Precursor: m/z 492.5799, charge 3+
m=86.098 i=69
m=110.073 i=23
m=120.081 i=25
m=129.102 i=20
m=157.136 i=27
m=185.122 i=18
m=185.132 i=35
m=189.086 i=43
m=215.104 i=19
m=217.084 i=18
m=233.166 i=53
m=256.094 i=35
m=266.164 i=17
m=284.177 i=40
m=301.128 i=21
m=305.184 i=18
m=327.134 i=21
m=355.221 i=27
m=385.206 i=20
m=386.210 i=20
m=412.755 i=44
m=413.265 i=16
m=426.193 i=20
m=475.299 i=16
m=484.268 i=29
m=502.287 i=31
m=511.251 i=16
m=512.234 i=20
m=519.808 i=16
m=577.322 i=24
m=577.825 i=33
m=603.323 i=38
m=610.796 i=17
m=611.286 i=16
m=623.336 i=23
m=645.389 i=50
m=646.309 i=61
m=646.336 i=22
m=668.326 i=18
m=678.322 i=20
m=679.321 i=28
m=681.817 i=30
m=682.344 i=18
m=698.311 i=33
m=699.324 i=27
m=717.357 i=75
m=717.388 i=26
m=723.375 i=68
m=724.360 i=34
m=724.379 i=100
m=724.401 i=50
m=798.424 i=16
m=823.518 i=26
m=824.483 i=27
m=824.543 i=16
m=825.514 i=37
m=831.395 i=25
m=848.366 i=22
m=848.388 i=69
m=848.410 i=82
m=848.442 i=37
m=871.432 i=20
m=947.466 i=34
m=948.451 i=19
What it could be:
* LAADGTVMNTFAHK [0.99]
Mods: none; Monoisotopic mass: 1474.7238 Da; Matched intensity: 33%; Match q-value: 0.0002; Taxon: Homo sapiens; Order not shown by the fragments: D4-T6, F11-A12, H13-K14
Fragment matches: 284.177 (y2 +HK), 502.287 (y4 +FA), 603.323 (y5 +T), 717.357 (y6 +N), 848.410 (y7 +M), 947.466 (y8 +V), 610.796 (y11^2 +DGT), 646.309 (y12^2 +A), 681.817 (y13^2 +A), 129.102 (y1-H2O), 266.164 (y2-H2O), 484.268 (y4-H2O), 831.395 (y7-NH3), 511.251 (b6-H2O), 157.136 (a2), 86.098 (imm L/I), 110.073 (imm H), 120.081 (imm F)

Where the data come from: Material from Homo sapiens was analysed. Deep one-shot shotgun proteome profiling of an adult human dermal fibroblast cell line using a two-meter monolithic silica C18 capillary column without prefractionation. Triplicate measurements were merged to build a customised protein database for a project on iPS cells. The enzyme used for digestion was trypsin. Recorded on TripleTOF 5600.